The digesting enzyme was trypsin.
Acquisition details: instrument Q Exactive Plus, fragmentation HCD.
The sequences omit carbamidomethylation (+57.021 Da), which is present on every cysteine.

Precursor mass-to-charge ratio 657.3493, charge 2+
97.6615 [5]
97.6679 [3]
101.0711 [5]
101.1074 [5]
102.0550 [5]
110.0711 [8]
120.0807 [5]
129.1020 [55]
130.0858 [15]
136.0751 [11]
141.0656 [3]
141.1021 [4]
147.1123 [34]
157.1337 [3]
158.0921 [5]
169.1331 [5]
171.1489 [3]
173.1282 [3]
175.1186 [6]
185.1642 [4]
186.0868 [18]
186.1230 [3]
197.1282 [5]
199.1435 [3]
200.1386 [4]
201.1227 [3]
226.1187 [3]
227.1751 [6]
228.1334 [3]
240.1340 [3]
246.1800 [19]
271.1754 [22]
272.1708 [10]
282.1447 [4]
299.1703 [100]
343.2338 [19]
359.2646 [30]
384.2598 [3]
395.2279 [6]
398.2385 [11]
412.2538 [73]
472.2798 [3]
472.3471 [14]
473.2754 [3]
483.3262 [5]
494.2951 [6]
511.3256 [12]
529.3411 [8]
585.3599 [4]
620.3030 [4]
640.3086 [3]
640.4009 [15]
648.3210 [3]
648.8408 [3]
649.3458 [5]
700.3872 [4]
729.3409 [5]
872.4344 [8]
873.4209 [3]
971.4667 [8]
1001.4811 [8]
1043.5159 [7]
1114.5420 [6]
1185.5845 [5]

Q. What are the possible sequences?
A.
1. KALEGDDIEPVK [very high]

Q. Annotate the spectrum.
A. 101.1074 is a1 | 102.0550 is imm E | 129.1020 is y1-H2O | 130.0858 is y1-NH3 | 147.1123 is y1 | 200.1386 is b2 | 246.1800 is y2 | 343.2338 is y3 | 472.2798 is y4 | 585.3599 is y5 | 648.8408 is parent-NH3(2+) | 700.3872 is y6 | 729.3409 is b7 | 872.4344 is y8 | 971.4667 is b9 | 1001.4811 is y9 | 1185.5845 is y11

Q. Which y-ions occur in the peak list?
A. y1, y2, y3, y4, y5, y6, y8, y9 and y11.

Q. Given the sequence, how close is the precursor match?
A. The error is -2.6 ppm, given a calculated m/z of 657.3510.

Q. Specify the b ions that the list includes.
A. b2, b7 and b9.